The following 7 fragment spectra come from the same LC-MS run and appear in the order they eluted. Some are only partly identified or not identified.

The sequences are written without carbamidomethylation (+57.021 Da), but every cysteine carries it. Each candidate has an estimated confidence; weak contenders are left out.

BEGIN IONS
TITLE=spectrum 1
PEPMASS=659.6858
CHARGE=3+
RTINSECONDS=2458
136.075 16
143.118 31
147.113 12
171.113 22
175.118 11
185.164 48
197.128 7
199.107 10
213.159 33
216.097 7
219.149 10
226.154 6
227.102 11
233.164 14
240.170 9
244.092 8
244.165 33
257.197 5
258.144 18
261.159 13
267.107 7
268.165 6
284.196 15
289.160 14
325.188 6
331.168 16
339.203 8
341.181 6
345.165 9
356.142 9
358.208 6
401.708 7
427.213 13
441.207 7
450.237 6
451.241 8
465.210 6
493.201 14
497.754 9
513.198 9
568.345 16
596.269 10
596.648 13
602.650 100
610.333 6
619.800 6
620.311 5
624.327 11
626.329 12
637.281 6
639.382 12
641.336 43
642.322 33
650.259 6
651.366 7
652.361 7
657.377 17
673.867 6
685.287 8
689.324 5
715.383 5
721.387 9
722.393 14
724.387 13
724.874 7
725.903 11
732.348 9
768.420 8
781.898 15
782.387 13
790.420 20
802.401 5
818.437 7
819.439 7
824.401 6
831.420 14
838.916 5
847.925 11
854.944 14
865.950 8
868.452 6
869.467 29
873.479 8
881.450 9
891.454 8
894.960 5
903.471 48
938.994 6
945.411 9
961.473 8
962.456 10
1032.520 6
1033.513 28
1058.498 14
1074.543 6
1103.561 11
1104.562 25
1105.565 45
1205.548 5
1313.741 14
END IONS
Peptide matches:
- ISPDNHPVLLTEAPLNPK plus a sodium ion in place of a proton (+21.982 Da), site not determined	possible
Peak identities: {"147.113": "y1", "226.154": "y2-H2O", "244.165": "y2", "341.181": "y3-NH3", "358.208": "y3", "568.345": "y5", "639.382": "y6", "657.377": "y12++", "725.903": "y13++", "891.454": "y8", "1313.741": "y12"}

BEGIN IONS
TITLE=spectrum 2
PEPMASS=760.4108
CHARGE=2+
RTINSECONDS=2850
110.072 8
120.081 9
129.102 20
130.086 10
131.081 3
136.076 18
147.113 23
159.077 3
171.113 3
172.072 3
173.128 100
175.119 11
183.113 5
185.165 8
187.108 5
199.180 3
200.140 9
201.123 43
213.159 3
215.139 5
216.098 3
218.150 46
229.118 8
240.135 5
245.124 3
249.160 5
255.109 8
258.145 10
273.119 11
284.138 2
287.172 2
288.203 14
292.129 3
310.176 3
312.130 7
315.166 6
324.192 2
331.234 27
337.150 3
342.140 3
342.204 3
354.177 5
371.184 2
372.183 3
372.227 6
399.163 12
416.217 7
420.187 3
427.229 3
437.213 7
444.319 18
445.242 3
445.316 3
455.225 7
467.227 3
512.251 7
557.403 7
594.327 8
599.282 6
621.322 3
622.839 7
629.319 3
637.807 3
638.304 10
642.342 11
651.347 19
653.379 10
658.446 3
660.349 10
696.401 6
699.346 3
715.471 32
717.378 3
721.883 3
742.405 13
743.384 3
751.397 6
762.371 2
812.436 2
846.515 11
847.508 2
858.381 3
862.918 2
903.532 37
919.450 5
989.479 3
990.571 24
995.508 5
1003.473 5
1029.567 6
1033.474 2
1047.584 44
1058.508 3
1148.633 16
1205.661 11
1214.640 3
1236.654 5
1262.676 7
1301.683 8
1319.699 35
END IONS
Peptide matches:
- SLGGGTGSGMGTLLIAK	confident
Chemical formula: C64H114N18O22S; Error: -0.3 ppm; Source protein: Tubulin beta chain (PSYICH_LOCUS1766, A0A9P0CFZ7); Termini: one end was not made by the enzyme; Stretches of unproven order: S1-L2
Peak identities: {"129.102": "y1-H2O", "130.086": "y1-NH3", "131.081": "internal GT-CO", "147.113": "y1", "159.077": "internal GT", "171.113": "internal LG", "172.072": "internal GGG", "173.128": "a2", "183.113": "b2-H2O", "200.140": "y2-H2O", "201.123": "b2", "215.139": "internal TL", "216.098": "internal GGT", "218.150": "y2", "240.135": "b3-H2O", "258.145": "b3", "273.119": "internal GGGT", "287.172": "a4", "315.166": "b4", "331.234": "y3", "354.177": "b5-H2O", "444.319": "y4", "455.225": "b6-H2O", "512.251": "b7-H2O", "557.403": "y5", "594.327": "y13-H2O++", "599.282": "b8-H2O", "622.839": "y14-H2O++", "651.347": "y15-H2O++", "658.446": "y6", "660.349": "y15++", "715.471": "y7", "846.515": "y8", "903.532": "y9", "990.571": "y10", "1029.567": "y11-H2O", "1047.584": "y11", "1148.633": "y12", "1205.661": "y13", "1262.676": "y14", "1301.683": "y15-H2O", "1319.699": "y15"}

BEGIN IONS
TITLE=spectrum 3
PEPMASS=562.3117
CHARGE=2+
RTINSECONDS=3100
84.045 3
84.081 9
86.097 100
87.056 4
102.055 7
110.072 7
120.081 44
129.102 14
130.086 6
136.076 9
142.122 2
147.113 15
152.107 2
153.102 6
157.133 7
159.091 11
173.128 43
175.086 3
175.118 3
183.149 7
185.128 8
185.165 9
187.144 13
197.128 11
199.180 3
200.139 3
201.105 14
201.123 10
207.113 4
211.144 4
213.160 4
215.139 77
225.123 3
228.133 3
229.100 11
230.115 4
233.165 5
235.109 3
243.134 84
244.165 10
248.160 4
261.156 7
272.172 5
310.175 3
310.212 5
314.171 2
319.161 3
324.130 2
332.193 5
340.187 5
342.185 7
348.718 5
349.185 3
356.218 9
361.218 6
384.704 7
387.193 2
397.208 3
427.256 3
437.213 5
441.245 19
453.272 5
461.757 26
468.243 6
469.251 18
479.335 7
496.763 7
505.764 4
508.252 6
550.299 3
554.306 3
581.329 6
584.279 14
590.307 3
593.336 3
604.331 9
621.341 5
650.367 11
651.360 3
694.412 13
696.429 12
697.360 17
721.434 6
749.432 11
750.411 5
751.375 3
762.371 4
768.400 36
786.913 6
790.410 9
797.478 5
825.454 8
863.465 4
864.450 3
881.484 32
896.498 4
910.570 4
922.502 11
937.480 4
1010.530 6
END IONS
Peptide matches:
- LEIALDHANK	confident
Chemical formula: C49H82N14O16; Error: +4.9 ppm; Source protein: Myosin heavy chain, muscle (PSYICH_LOCUS1747, A0A9P0CBR1); Termini: one end was not made by the enzyme; Stretches of unproven order: none
Peak identities: {"84.045": "E-H2O immonium", "84.081": "K-NH3 immonium", "86.097": "L/I immonium", "87.056": "N immonium", "102.055": "E immonium", "110.072": "H immonium", "129.102": "y1-H2O", "130.086": "y1-NH3", "147.113": "y1", "157.133": "internal IA-CO", "185.128": "internal IA", "215.139": "a2", "225.123": "b2-H2O", "243.134": "b2", "261.156": "y2", "314.171": "internal EIA", "324.130": "internal DHA", "332.193": "y3", "349.185": "y6++", "356.218": "b3", "384.704": "y7++", "427.256": "b4", "437.213": "internal ALDH", "441.245": "y8++", "469.251": "y4", "496.763": "y9-H2O++", "505.764": "y9++", "584.279": "y5", "697.360": "y6", "751.375": "y7-NH3", "768.400": "y7", "863.465": "b8", "864.450": "y8-NH3", "881.484": "y8", "1010.530": "y9"}

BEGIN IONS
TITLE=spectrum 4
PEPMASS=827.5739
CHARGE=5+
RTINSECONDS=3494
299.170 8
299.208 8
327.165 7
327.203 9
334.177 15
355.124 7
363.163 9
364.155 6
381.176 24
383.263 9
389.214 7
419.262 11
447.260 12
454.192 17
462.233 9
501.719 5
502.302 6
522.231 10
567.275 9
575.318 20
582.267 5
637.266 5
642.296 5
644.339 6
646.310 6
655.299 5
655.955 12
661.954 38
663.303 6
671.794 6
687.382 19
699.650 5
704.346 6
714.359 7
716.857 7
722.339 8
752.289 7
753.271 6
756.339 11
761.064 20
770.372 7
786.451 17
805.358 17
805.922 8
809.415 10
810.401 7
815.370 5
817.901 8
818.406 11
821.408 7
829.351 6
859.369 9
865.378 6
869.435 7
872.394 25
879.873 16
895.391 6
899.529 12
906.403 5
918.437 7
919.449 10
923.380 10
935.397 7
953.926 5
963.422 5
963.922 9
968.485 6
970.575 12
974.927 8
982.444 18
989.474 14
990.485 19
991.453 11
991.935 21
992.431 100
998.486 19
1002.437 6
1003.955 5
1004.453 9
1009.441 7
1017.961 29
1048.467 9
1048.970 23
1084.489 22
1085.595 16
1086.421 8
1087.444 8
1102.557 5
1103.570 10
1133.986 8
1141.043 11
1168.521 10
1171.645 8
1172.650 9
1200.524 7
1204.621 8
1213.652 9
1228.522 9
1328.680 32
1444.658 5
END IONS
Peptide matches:
- FVANCFPHHGYIWNYGALPQTWENPEHLDDGTGCK selected as M+3	probable
Chemical formula: C187H256N50O54S2; Source protein: Inorganic pyrophosphatase (PSYICH_LOCUS2874, A0A9P0CF18); Stretches of unproven order: F1-I12, P19-Q20, W22-E23, P25-E26, G31-K35
Peak identities: {"327.165": "internal PQT", "334.177": "internal GYI", "501.719": "y9++", "522.231": "y5", "637.266": "y6", "655.299": "b16+++", "661.954": "y17+++", "671.794": "y12++", "699.650": "y18+++", "722.339": "b12++", "752.289": "y7", "815.370": "b13++", "829.351": "y14++", "865.378": "y8", "872.394": "b14++", "879.873": "y15++", "935.397": "y16-NH3++", "953.926": "b15++", "982.444": "b16++", "992.431": "y17++", "1002.437": "y9", "1009.441": "b17-NH3++", "1017.961": "b17++", "1048.970": "y18++", "1084.489": "y19++", "1228.522": "y11"}

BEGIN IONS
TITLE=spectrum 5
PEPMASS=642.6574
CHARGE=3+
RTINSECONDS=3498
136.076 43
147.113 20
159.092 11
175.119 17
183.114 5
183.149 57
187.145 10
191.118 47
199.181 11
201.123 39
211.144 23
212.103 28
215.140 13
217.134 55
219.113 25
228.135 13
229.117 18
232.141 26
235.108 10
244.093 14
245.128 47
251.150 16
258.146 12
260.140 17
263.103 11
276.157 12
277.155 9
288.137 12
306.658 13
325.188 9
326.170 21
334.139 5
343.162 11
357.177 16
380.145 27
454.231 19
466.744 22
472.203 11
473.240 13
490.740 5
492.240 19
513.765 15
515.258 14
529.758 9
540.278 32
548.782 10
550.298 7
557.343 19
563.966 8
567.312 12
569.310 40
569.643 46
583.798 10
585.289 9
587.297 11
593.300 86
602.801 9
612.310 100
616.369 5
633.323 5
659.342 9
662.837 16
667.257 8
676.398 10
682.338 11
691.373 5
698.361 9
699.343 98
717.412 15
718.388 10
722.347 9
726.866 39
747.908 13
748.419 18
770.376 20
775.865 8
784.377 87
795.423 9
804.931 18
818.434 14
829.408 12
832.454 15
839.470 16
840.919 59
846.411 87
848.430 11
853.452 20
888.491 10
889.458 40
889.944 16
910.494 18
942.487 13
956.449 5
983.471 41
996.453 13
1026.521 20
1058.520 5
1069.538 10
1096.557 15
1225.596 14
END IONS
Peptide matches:
- FPLDGAVELHFSPGPEGR selected as M+1	confident
Chemical formula: C88H129N23O26; Source protein: Tensin (PSYICH_LOCUS6103, A0A9P0CUZ5); Stretches of unproven order: G14-E16
Peak identities: {"175.119": "y1", "183.149": "internal PL-CO", "201.123": "internal LD-CO", "211.144": "internal PL", "217.134": "a2", "228.135": "internal GAV", "229.117": "internal LD", "232.141": "y2", "235.108": "internal FS", "244.093": "internal DGA", "245.128": "b2", "251.150": "internal LH", "306.658": "y6++", "326.170": "internal PLD", "343.162": "internal DGAV", "357.177": "internal LDGA", "454.231": "internal PLDGA", "473.240": "b4", "492.240": "y9++", "515.258": "y5", "540.278": "b10++", "548.782": "y10++", "593.300": "y17+++", "612.310": "y6", "662.837": "y12++", "698.361": "y13++", "699.343": "y7", "726.866": "y14++", "775.865": "y15-NH3++", "784.377": "y15++", "829.408": "b8", "840.919": "y16++", "846.411": "y8", "889.458": "y17++", "942.487": "b9", "983.471": "y9", "1096.557": "y10", "1225.596": "y11"}

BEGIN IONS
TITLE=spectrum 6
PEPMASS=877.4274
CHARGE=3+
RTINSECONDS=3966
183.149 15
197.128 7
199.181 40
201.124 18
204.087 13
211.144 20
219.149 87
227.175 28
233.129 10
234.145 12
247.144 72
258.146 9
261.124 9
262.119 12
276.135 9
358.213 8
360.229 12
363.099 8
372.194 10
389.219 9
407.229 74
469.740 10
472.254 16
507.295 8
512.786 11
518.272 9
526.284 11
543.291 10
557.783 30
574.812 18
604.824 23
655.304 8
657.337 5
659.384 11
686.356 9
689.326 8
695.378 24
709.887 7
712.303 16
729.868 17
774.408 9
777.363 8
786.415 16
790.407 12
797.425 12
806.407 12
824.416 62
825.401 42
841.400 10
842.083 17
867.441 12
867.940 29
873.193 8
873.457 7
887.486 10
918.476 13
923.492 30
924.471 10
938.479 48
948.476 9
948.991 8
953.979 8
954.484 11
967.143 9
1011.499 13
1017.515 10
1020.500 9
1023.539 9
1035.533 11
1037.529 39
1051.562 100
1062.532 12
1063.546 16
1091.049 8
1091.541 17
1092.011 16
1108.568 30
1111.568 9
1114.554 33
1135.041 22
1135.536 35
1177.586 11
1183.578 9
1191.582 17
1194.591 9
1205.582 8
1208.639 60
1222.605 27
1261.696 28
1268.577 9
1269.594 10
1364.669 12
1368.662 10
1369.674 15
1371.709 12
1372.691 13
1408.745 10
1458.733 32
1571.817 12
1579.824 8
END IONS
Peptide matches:
- FVLSCDATYISYPSHLDLSNVAR selected as M+2	probable
Chemical formula: C117H178N30O37S; Source protein: Tripeptidyl-peptidase 2 (PSYICH_LOCUS4448, A0A9P0CNZ8); Stretches of unproven order: F1-V2, S4-C5, L18-R23
Peak identities: {"219.149": "a2", "247.144": "b2", "360.229": "b3", "363.099": "internal SCD", "512.786": "y9++", "604.824": "y11++", "659.384": "y6", "686.356": "y12++", "729.868": "y13++", "774.408": "y7", "786.415": "y14++", "867.940": "y15++", "887.486": "y8", "918.476": "y16++", "953.979": "y17++", "954.484": "y17++ M+1", "1011.499": "y18++", "1111.568": "y10", "1135.041": "y20++", "1135.536": "y20++ M+1", "1191.582": "y21++", "1208.639": "y11", "1371.709": "y12", "1458.733": "y13", "1571.817": "y14"}

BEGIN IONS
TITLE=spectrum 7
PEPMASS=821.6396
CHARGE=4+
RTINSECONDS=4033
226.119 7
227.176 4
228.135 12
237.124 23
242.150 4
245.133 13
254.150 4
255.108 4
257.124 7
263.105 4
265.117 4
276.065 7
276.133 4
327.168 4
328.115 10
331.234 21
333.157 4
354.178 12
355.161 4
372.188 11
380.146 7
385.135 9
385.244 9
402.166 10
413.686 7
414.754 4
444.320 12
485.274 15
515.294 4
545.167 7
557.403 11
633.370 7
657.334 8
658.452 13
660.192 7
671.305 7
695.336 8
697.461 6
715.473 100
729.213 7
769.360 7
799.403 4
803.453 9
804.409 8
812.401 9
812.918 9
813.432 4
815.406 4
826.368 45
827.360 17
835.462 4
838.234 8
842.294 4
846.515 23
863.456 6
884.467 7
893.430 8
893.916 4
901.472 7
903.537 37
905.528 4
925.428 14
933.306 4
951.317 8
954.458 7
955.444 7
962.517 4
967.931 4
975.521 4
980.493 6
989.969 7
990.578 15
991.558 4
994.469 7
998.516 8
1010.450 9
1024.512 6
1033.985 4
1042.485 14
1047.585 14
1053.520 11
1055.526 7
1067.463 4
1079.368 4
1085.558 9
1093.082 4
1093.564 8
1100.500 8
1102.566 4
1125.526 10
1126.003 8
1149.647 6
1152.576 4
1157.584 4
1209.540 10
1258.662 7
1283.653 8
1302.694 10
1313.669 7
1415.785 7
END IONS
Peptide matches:
- ESEGCDCLQGFQLTHSLGGGTGSGMGTLLIAK selected as M+2	probable
Chemical formula: C136H221N39O49S3; Source protein: Tubulin beta chain (PSYICH_LOCUS1766, A0A9P0CFZ7); Stretches of unproven order: E1-C7, G10-G18, I30-K32
Peak identities: {"228.135": "internal LGG", "328.115": "b3-H2O", "331.234": "y3", "333.157": "internal QGF", "385.135": "b4-H2O", "385.244": "internal GTLL", "414.754": "y8-H2O++", "444.320": "y4", "515.294": "y11-H2O++", "545.167": "b5-H2O", "557.403": "y5", "658.452": "y6", "660.192": "b6-H2O", "697.461": "y7-H2O", "715.473": "y7", "838.234": "b7", "846.515": "y8", "903.537": "y9", "933.306": "b8-H2O", "951.317": "b8", "990.578": "y10", "1010.450": "b18++", "1047.585": "y11", "1067.463": "b20++", "1079.368": "b9", "1093.082": "y23-H2O++", "1093.564": "y23-NH3++", "1157.584": "y24-NH3++", "1302.694": "y15-NH3"}

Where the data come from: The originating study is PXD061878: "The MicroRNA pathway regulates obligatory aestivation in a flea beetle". The sample originates from Psylliodes chrysocephalus. Recorded for this sample: material: whole body, adult females (pool of 4). Digest: trypsin. Precursors were fragmented using HCD; instrument: Q Exactive.